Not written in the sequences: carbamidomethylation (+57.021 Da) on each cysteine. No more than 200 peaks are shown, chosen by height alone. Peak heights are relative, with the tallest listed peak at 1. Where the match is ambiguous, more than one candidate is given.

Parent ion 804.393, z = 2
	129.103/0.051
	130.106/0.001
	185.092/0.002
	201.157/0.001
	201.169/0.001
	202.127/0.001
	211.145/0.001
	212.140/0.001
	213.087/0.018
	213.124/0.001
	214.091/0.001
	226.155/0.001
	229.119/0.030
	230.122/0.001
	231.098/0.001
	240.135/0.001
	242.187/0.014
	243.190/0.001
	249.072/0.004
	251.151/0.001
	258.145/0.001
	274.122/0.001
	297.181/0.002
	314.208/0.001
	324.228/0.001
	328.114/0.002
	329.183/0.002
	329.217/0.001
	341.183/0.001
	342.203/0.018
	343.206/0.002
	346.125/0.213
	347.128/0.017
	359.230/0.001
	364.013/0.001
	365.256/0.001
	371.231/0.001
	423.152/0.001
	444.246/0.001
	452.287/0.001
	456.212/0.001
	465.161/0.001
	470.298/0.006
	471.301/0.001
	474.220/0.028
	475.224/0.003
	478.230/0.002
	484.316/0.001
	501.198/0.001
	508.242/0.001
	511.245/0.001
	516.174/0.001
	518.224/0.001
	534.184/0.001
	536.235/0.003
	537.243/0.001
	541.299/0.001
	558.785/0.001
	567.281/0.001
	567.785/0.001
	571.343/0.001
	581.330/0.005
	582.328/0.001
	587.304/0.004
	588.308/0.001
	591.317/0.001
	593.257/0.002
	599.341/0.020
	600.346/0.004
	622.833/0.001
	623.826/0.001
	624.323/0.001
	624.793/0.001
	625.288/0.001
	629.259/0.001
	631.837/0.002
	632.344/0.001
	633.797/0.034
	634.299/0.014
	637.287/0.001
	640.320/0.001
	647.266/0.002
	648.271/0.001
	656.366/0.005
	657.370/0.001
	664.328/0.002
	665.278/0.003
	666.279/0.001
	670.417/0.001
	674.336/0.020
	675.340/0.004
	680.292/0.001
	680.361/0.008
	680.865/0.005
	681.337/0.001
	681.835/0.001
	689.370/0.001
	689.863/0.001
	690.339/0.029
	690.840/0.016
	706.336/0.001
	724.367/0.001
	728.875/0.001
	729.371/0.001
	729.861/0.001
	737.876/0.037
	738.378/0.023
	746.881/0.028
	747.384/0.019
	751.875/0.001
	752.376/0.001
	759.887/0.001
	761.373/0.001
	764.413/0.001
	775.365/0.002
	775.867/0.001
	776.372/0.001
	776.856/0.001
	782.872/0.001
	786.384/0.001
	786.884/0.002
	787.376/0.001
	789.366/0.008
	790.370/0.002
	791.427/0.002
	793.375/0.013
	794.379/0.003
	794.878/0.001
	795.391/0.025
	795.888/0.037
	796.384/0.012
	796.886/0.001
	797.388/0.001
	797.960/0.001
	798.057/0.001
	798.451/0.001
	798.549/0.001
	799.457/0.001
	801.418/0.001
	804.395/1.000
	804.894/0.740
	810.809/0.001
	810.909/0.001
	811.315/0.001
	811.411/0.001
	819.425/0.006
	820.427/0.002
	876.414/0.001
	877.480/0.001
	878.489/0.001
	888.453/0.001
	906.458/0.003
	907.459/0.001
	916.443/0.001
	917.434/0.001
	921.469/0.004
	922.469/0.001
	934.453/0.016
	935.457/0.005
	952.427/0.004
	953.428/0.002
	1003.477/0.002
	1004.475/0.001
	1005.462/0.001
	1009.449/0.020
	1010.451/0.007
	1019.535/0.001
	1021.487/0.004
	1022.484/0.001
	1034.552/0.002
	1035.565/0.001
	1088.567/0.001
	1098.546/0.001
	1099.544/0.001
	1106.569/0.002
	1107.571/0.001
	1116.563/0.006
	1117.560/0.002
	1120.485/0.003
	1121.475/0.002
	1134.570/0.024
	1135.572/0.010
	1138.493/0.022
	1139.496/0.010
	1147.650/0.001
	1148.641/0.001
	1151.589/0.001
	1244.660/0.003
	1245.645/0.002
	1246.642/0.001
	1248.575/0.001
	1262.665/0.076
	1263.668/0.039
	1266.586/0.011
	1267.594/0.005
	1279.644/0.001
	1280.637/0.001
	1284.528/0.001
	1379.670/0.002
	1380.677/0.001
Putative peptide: DLLKEGYDSLKPDD
Est. probability: 99%
Alternatives: -
Chemical formula: C70H110N16O27
Calculated monoisotopic mass: 1606.7726 Da
Explained intensity: 95%
Bonds covered: 13 of 13
Order not shown by the fragments: none
Labelled peaks:
m/z 804.395: prec(2+)
m/z 804.894: prec(2+) isotope
m/z 346.125: y3
m/z 1262.665: b11
m/z 1263.668: b11 isotope
m/z 737.876: b13(2+)
m/z 795.888: prec-NH3(2+)
m/z 633.797: y11(2+)
m/z 229.119: b2
m/z 690.339: y12(2+)
m/z 746.881: y13(2+)
m/z 474.220: y4
m/z 795.391: prec-H2O(2+)
m/z 1134.570: b10
m/z 738.378: b13(2+) isotope
m/z 1138.493: y10
m/z 1009.449: y9
m/z 599.341: b5
m/z 674.336: y6
m/z 747.384: y13(2+) isotope
m/z 342.203: b3
m/z 213.087: int(PD)
m/z 347.128: y3 isotope
m/z 690.840: y12(2+) isotope
m/z 934.453: b8
m/z 242.187: int(LK)
m/z 634.299: y11(2+) isotope
m/z 796.384: prec-NH3(2+) isotope
m/z 1266.586: y11
m/z 1139.496: y10 isotope
m/z 1135.572: b10 isotope
m/z 680.361: b12(2+)
m/z 789.366: y7
m/z 1010.451: y9 isotope
m/z 819.425: b7
m/z 1116.563: b10-H2O
m/z 470.298: b4
m/z 935.457: b8 isotope
m/z 581.330: b5-H2O
m/z 1267.594: y11 isotope
m/z 656.366: b6
m/z 680.865: b12(2+) isotope
m/z 952.427: y8
m/z 1021.487: b9
m/z 600.346: b5 isotope
m/z 675.340: y6 isotope
m/z 587.304: y5
m/z 249.072: y2
m/z 475.224: y4 isotope
m/z 906.458: a8
m/z 1120.485: y10-H2O
m/z 1244.660: b11-H2O
m/z 1117.560: b10-H2O isotope
m/z 1245.645: b11-NH3
m/z 328.114: y3-H2O
m/z 1379.670: y12
m/z 478.230: int(KEGY)
m/z 790.370: y7 isotope
m/z 1106.569: a10
m/z 631.837: b11(2+)
m/z 820.427: b7 isotope
m/z 343.206: b3 isotope
m/z 953.428: y8 isotope
m/z 1003.477: b9-H2O
m/z 185.092: int(PD-CO)
m/z 791.427: a7
m/z 230.122: b2 isotope
m/z 1022.484: b9 isotope
m/z 1380.677: y12 isotope
m/z 240.135: int(KE-H2O)
m/z 456.212: y4-H2O
m/z 258.145: int(KE)
m/z 571.343: a5
m/z 1107.571: a10 isotope
m/z 729.371: b13-H2O(2+) isotope
m/z 329.217: int(SLK)
m/z 452.287: b4-H2O
m/z 371.231: int(LKE)
m/z 916.443: b8-H2O
m/z 314.208: a3
m/z 243.190: int(LK) isotope
m/z 657.370: b6 isotope
m/z 632.344: b11(2+) isotope
m/z 728.875: b13-H2O(2+)
m/z 444.246: int(DSLK)
m/z 341.183: int(KPD)
m/z 511.245: b9(2+)
m/z 907.459: a8 isotope
m/z 1246.642: b11-NH3 isotope
m/z 796.886: prec-NH3(2+) 2nd isotope
m/z 582.328: b5-H2O isotope
m/z 214.091: int(PD) isotope
m/z 681.337: y12-H2O(2+)
m/z 681.835: y12-H2O(2+) isotope
m/z 624.793: y11-H2O(2+)
m/z 226.155: int(KP)
m/z 801.418: b7-H2O
m/z 1004.475: b9-H2O isotope
m/z 917.434: b8-NH3
m/z 484.316: int(LLKE)
m/z 588.308: y5 isotope
m/z 471.301: b4 isotope
m/z 465.161: int(EGYD)
m/z 797.388: prec-NH3(2+) 3rd isotope
m/z 1248.575: y11-H2O
m/z 558.785: b10-H2O(2+)
m/z 622.833: b11-H2O(2+)
m/z 423.152: int(GYDS)

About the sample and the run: Sample conditions: run type: standard. Tandem mass spectra were obtained by HCD. These are synthetic peptides, not a digest.